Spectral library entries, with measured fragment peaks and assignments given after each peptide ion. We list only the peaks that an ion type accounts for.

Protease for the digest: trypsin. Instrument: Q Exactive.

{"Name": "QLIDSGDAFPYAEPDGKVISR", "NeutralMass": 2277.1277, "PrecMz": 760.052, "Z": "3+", "mz": [120.081, 136.076, 175.119, 186.124, 201.123, 203.067, 213.087, 214.155, 224.139, 225.122, 229.118, 233.128, 242.150, 244.093, 260.088, 261.123, 262.151, 331.125, 332.161, 337.223, 338.207, 355.234, 375.115, 375.235, 398.205, 436.254, 452.250, 461.203, 474.302, 659.420, 666.352, 711.329, 739.885, 782.367, 871.500, 929.435, 1000.541, 1071.578, 1234.642, 1314.670, 1331.697], "rel": [46, 14, 12, 6, 8, 9, 7, 54, 17, 8, 15, 37, 23, 12, 13, 28, 7, 10, 26, 6, 9, 10, 12, 10, 7, 17, 9, 20, 12, 64, 29, 16, 6, 23, 100, 22, 20, 30, 13, 7, 56], "ion": ["F immonium", "Y immonium", "y1+", "int. GK", "int. IS", "int. DS", "int. PD", "a2+", "b2-H2O+", "b2-NH3+", "int. ID", "int. PY-CO", "b2+", "int. GDA", "int. DSG", "int. PY", "y2+", "int. SGDA", "int. PYA", "b3-H2O+", "b3-NH3+", "b3+", "int. DSGD", "y3+", "int. PDGK", "y8++", "b4-H2O+", "int. PYAE", "y4+", "y6+", "y12++", "b7-H2O+", "y13++", "b8-H2O+", "y8+", "b9-H2O+", "y9+", "y10+", "y11+", "y12-NH3+", "y12+"]}
Conf.: 99%

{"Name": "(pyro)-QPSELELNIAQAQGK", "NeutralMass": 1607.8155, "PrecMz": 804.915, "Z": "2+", "mz": [129.102, 181.097, 187.108, 204.134, 209.092, 296.124, 314.182, 315.166, 330.166, 332.195, 357.177, 397.172, 403.231, 407.156, 425.167, 514.264, 531.290, 538.251, 602.328, 667.293, 715.413, 829.451, 942.540, 1071.579], "rel": [40, 20, 24, 50, 33, 29, 17, 41, 41, 25, 18, 31, 62, 45, 100, 31, 23, 44, 66, 24, 19, 35, 28, 18], "ion": ["y1-H2O+", "a2+", "y2-NH3+", "y2+", "b2+", "b3+", "y3-H2O+", "y3-NH3+", "int. SEL", "y3+", "int. ELN", "a4+", "y4+", "b4-H2O+", "b4+", "y5-NH3+", "y5+", "b5+", "y6+", "b6+", "y7+", "y8+", "y9+", "y10+"]}
Conf.: 99%

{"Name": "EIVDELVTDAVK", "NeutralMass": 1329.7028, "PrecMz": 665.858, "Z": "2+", "mz": [129.102, 130.086, 147.113, 215.139, 225.123, 229.155, 243.134, 246.182, 288.118, 298.142, 316.151, 317.220, 344.145, 358.162, 387.190, 432.245, 457.230, 533.293, 632.362, 745.451, 874.500, 989.512, 1088.589], "rel": [39, 9, 15, 100, 11, 17, 35, 7, 14, 10, 11, 12, 14, 14, 14, 9, 13, 28, 21, 13, 8, 16, 10], "ion": ["y1-H2O+", "y1-NH3+", "y1+", "a2+", "b2-H2O+", "y2-NH3+", "b2+", "y2+", "int. TDA", "int. VTD-H2O", "int. VTD", "y3+", "int. VDE", "int. DEL", "int. VTDA", "y4+", "b4+", "y5+", "y6+", "y7+", "y8+", "y9+", "y10+"]}
Conf.: 99%

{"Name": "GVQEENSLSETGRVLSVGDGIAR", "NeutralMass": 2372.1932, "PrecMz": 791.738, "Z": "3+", "mz": [129.102, 143.118, 157.097, 171.113, 175.119, 201.123, 217.081, 228.134, 229.129, 230.113, 240.098, 242.150, 244.092, 258.109, 285.156, 387.151, 414.197, 416.262, 588.311, 600.349, 650.870, 687.380, 715.393, 758.907, 774.411, 815.451, 858.967, 887.497, 907.473, 915.986, 971.506, 972.002, 980.510, 986.560, 1036.026, 1036.520, 1045.031, 1100.547, 1109.063], "rel": [92, 7, 28, 5, 28, 6, 5, 6, 5, 9, 13, 7, 6, 23, 24, 6, 7, 100, 18, 9, 22, 9, 13, 50, 25, 22, 28, 12, 10, 40, 10, 15, 39, 8, 10, 14, 39, 16, 9], "ion": ["a2+", "int. GI-CO", "b2+", "int. GI", "y1+", "int. SL", "int. SE", "int. VQ", "y2-NH3+", "int. QE-CO", "int. QE-H2O", "int. GIA", "int. EN", "int. QE", "b3+", "int. QEE", "b4+", "y4+", "y6+", "y12++", "y13++", "y7+", "y14++", "y15++", "y8+", "y16++", "y17++", "y9+", "y18-NH3++", "y18++", "y19-H2O++", "y19-NH3++", "y19++", "y10+", "y20-H2O++", "y20-NH3++", "y20++", "y21-NH3++", "y21++"]}
Conf.: 99%

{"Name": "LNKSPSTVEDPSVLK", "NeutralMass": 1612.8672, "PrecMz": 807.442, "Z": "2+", "mz": [129.102, 130.086, 147.113, 157.097, 167.081, 183.113, 185.092, 198.123, 200.140, 201.123, 211.108, 216.134, 228.134, 242.187, 243.146, 260.197, 266.150, 268.129, 284.160, 286.139, 330.176, 338.219, 339.202, 356.230, 359.265, 385.211, 397.245, 425.250, 426.236, 443.261, 446.300, 514.255, 525.340, 543.350, 629.277, 658.378, 787.420, 886.487, 987.539, 1074.569, 1171.619, 1258.655], "rel": [84, 5, 11, 4, 6, 8, 8, 8, 3, 3, 6, 6, 17, 4, 14, 16, 8, 6, 17, 3, 4, 6, 9, 12, 5, 4, 10, 8, 8, 39, 3, 5, 5, 100, 19, 7, 7, 4, 5, 6, 36, 12], "ion": ["y1-H2O+", "y1-NH3+", "y1+", "int. SP-CO", "int. SP-H2O", "int. TV-H2O", "int. SP", "int. KS-H2O", "a2+", "int. TV", "b2-NH3+", "int. KS", "b2+", "y2-H2O+", "int. NK", "y2+", "int. PSV-H2O", "int. PST-H2O", "int. PSV", "int. PST", "int. NKS", "b3-H2O+", "b3-NH3+", "b3+", "y3+", "y7-H2O++", "int. PSVL", "b4-H2O+", "b4-NH3+", "b4+", "y4+", "int. PSTVE", "y5-H2O+", "y5+", "int. PSTVED", "y6+", "y7+", "y8+", "y9+", "y10+", "y11+", "y12+"]}
Conf.: 99%

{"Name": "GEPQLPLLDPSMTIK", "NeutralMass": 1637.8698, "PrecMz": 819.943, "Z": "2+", "mz": [129.102, 130.087, 147.113, 159.077, 187.072, 324.229, 339.202, 361.245, 394.175, 412.182, 417.180, 439.253, 492.285, 497.272, 525.267, 557.813, 658.358, 676.370, 791.401, 904.491, 1114.616, 1227.714], "rel": [15, 4, 12, 5, 5, 6, 46, 6, 5, 10, 11, 29, 5, 14, 16, 6, 10, 100, 12, 11, 84, 12], "ion": ["y1-H2O+", "y1-NH3+", "y1+", "a2+", "b2+", "int. LPL", "int. PQL", "y3+", "b4-H2O+", "b4+", "int. PSMT", "int. PLLD", "y4+", "a5+", "b5+", "y10++", "y6-H2O+", "y6+", "y7+", "y8+", "y10+", "y11+"]}
Conf.: 99%